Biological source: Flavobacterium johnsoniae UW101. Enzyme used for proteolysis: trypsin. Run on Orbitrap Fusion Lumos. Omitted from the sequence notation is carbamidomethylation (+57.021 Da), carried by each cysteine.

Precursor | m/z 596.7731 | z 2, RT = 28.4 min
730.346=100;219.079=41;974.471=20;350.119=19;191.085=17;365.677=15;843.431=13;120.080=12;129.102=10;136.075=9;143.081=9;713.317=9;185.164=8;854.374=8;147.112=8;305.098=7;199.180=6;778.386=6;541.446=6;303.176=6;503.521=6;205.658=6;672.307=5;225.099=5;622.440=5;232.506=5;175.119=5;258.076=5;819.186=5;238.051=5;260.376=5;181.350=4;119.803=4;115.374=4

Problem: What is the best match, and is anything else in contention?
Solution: SMMLPENSQR
Match probability: 0.99

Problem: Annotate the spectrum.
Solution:
  730.35 y6
  219.08 b2
  974.47 y8
  350.12 b3
  191.09 a2
  365.68 y6^2
  843.43 y7
  713.32 y6-NH3
  303.18 y2
  175.12 y1